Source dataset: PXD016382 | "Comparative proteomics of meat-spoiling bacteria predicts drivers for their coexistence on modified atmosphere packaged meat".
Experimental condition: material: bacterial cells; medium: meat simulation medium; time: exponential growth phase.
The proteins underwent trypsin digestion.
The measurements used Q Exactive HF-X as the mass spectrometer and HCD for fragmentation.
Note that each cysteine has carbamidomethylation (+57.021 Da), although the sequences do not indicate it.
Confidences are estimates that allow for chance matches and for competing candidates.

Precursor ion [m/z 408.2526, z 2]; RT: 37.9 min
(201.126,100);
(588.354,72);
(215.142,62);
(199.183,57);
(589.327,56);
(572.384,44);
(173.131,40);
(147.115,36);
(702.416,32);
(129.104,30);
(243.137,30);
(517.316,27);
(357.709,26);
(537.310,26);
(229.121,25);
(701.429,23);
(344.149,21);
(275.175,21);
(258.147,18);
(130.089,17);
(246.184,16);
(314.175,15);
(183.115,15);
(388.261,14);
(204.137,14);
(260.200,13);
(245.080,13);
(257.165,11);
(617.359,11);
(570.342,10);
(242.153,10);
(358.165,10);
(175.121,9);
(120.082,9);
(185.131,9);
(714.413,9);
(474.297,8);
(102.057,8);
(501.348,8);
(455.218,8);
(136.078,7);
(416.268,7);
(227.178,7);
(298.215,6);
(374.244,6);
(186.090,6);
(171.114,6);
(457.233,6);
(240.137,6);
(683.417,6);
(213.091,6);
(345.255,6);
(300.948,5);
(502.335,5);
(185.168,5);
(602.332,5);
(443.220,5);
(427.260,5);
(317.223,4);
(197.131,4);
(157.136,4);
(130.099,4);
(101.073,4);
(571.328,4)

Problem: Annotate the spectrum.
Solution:
- y1, 147.115
- y2, 246.184
- y3, 345.255
- y4, 474.297
- y5, 589.327
- y6, 702.416
- b2, 227.178
- y1-H2O, 129.104
- y1-NH3, 130.089
- a2, 199.183
- int DEV, 344.149
- int IDE, 358.165
- int DEVV, 443.220
- int IDEV, 457.233
- immonium E, 102.057

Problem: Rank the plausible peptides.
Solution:
#1 LIDEVVK [95%]